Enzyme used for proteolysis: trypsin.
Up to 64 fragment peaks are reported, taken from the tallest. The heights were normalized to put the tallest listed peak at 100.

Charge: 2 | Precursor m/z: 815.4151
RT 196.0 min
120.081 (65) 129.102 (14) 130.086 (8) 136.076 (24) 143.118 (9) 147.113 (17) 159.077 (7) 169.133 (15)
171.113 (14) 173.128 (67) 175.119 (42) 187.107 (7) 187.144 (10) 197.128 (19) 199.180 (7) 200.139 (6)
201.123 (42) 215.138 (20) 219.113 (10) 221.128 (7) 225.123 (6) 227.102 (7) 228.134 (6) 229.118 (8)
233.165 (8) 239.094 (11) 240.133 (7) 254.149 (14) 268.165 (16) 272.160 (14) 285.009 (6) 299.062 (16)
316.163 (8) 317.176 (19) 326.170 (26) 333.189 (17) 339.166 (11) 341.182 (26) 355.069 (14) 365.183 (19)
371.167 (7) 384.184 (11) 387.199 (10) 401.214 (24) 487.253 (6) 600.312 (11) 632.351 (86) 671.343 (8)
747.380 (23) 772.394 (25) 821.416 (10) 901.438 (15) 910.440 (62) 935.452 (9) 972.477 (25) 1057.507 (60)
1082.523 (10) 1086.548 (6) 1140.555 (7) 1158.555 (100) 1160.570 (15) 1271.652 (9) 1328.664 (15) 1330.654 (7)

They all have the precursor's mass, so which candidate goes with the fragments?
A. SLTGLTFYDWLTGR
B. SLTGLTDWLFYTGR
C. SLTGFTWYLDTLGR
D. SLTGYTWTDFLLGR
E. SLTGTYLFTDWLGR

Option A.

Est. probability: 0.99
Assigned peaks:
m/z 120.081: imm. F
m/z 136.076: imm. Y
m/z 143.118: int. GL-CO
m/z 159.077: int. TG
m/z 171.113: int. GL
m/z 173.128: a2
m/z 175.119: y1
m/z 187.144: int. LT-CO
m/z 197.128: int. LT-H2O
m/z 201.123: b2
m/z 215.138: int. LT
m/z 254.149: int. LTG-H2O
m/z 272.160: int. LTG
m/z 316.163: y3-NH3
m/z 333.189: y3
m/z 341.182: b4-H2O
m/z 632.351: y5
m/z 747.380: y6
m/z 910.440: y7
m/z 1057.507: y8
m/z 1140.555: y9-H2O
m/z 1158.555: y9
m/z 1271.652: y10
m/z 1328.664: y11